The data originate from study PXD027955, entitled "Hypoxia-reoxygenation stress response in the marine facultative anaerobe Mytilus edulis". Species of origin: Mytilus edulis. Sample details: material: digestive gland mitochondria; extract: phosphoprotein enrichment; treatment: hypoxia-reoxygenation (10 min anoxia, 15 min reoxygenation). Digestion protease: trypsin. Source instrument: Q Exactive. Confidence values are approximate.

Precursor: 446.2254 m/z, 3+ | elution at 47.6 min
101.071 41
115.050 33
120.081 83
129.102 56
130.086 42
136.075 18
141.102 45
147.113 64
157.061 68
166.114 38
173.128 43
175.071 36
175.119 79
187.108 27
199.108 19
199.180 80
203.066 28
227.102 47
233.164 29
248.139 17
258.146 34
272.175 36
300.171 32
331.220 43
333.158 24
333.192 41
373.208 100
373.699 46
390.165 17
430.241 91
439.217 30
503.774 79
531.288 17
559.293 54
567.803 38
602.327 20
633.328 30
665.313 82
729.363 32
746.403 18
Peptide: SDQFINSVDRR
Confidence: 99%
Modified residues: none | Monoisotopic mass: 1335.6531 Da | Error: +0.9 ppm | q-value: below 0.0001 | Source protein: KMO (MEDL_57438, A0A8S3UJH0) | Precursor neutral mass: 1335.654 Da | Order not fixed by the main ion series: S1-D2, N6-D9
Peak identities:
101.071: imm Q
120.081: imm F
166.114: y2++
175.071: a2+
175.119: y1+
203.066: b2+
331.220: y2+
373.699: y6++
430.241: y7++
503.774: y8++
559.293: y9-NH3++
567.803: y9++
729.363: y6-NH3+